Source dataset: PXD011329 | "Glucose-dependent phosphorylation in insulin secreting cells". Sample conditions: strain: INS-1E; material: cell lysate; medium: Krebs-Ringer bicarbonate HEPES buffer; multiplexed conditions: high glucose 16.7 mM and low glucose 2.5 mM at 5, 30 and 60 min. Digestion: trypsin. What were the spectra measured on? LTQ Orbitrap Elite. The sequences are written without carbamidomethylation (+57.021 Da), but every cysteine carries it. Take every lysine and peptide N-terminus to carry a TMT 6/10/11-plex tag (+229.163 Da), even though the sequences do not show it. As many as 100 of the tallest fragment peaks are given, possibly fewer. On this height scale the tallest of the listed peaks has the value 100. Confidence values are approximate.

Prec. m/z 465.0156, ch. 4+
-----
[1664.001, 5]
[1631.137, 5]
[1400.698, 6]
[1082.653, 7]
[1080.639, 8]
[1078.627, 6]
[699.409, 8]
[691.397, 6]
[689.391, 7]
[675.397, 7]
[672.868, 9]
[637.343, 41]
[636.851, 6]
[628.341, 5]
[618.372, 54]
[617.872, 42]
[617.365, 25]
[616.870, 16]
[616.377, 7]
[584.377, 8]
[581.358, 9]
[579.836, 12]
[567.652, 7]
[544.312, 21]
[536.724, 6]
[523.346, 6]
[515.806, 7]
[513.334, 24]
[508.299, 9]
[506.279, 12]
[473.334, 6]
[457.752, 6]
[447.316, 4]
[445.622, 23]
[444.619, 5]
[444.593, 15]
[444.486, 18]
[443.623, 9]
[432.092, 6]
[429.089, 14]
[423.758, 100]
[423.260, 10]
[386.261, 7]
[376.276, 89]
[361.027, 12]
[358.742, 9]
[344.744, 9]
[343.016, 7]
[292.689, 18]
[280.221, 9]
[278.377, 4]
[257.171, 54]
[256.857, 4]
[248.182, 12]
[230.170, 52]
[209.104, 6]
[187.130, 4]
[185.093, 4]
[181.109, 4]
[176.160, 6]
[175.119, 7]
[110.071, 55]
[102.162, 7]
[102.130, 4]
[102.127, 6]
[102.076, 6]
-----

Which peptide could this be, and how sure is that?
KGSDPSGADAHK [99%]

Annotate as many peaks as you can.
110.071	imm H
181.109	internal-AH-CO
185.093	internal-PS
209.104	internal-AH
230.170	whole tag
257.171	y2++
292.689	y3++
376.276	y1
423.758	b4++
457.752	y7++
506.279	y8++
513.334	y2
515.806	b6++
544.312	b7++
579.836	b8++
584.377	y3
628.341	b9-H2O++
637.343	b9++
672.868	b10++
699.409	y4

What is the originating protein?
Erythrocyte membrane protein band 4.1-like 2 (Epb41l2, A0A0G2K162), residues 13 to 24.

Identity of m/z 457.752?
m/z 457.752 represents y7++, namely the last 7 residues (SGADAHK), charge 2+.

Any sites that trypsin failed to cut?
1, after K1.